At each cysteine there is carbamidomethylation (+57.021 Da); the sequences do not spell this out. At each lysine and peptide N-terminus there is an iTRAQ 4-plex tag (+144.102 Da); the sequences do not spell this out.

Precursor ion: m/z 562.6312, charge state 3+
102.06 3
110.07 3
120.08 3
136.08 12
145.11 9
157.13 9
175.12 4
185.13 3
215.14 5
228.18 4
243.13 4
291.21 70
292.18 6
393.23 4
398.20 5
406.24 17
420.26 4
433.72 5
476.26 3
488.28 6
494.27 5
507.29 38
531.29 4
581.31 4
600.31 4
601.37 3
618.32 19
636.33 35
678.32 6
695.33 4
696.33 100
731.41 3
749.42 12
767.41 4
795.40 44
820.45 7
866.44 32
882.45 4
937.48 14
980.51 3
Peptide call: FTTSDVAAIETDK
Confidence in the match: secure, 99%
Close rivals: none close
Elemental formula: C68[13C]6H120N16[15N]2O26
Precursor error: -2.7 ppm
Share of listed intensity explained: 87%
Bond coverage: 12 of 12
Species: Mus musculus
Peak assignments: {"102.06": "immonium E", "120.08": "immonium F", "145.11": "whole tag", "157.13": "int. AI-CO", "185.13": "int. AI", "215.14": "int. IE-CO", "243.13": "int. IE", "291.21": "y1+", "292.18": "b1+", "393.23": "b2+", "406.24": "y2+", "476.26": "b3-H2O+", "494.27": "b3+", "507.29": "y3+", "581.31": "b4+", "618.32": "y4-H2O+", "636.33": "y4+", "678.32": "b5-H2O+", "696.33": "b5+", "731.41": "y5-H2O+", "749.42": "y5+", "767.41": "a6+", "795.40": "b6+", "820.45": "y6+", "866.44": "b7+", "937.48": "b8+"}

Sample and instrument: The sample material stems from Mus musculus. Sample details: material: sperm; itraq mix: Cmtm4 knockout and wild type. The digesting enzyme was trypsin. The mass spectrometer was Q Exactive.